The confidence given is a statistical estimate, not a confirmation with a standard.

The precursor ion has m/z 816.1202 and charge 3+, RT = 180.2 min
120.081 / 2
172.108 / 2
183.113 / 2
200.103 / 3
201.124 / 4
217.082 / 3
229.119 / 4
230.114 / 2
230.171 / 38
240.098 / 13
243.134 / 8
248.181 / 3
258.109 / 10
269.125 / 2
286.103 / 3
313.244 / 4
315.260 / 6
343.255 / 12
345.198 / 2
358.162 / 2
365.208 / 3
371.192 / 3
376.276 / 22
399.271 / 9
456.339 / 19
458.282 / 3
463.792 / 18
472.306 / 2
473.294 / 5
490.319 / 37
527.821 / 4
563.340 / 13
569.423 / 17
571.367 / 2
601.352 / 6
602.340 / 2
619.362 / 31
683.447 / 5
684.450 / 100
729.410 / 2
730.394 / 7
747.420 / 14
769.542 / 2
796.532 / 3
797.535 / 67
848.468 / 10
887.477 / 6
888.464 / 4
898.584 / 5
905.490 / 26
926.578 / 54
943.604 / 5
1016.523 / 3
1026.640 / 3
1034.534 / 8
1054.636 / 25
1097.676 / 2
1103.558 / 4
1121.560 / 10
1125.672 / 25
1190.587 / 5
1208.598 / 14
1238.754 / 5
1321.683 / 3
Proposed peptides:
1. (tmt)-ILLDLEQALSSEGTQENK(tmt)	0.99
Theoretical neutral mass: 2445.3368 Da
Error: +0.8 ppm
Matched intensity: 89%
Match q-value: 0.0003
Protein match: Cullin-7 (CUL7, Q14999)
Protein's organism: Homo sapiens
Stretches of unproven order: none
Interpreted peaks: 376.276 y1, 490.319 y2, 619.362 y3, 747.420 y4, 848.468 y5, 905.490 y6, 1034.534 y7, 1121.560 y8, 1208.598 y9, 1321.683 y10, 343.255 b1, 456.339 b2, 569.423 b3, 684.450 b4, 797.535 b5, 926.578 b6, 1054.636 b7, 1125.672 b8, 1238.754 b9, 472.306 y2-18, 473.294 y2-17, 601.352 y3-18, 602.340 y3-17, 729.410 y4-18, 730.394 y4-17, 365.208 y4-18^2, 887.477 y6-18, 888.464 y6-17, 1016.523 y7-18, 1103.558 y8-18, 1190.587 y9-18, 315.260 a1, 769.542 a5, 898.584 a6, 1026.640 a7, 1097.676 a8, 172.108 internal QA-28, 183.113 internal LS-18, 200.103 internal QA, 201.124 internal LS, 217.082 internal SE, 229.119 internal LD, 230.114 internal TQ, 240.098 internal EQ-18, 243.134 internal LE, 258.109 internal EQ, 358.162 internal DLE, 371.192 internal LEQ, 230.171 whole tag

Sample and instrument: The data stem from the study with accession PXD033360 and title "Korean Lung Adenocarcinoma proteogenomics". Taxon: Homo sapiens. Sample conditions: material: lung tissue; clinical group: never-smoker lung adenocarcinoma without EGFR or ALK alteration; extract: tryptic peptides, high-pH reversed-phase fraction, global proteome; fraction: 23. Protease used: trypsin. The fragmentation method was HCD, and the measurements were made on Q Exactive.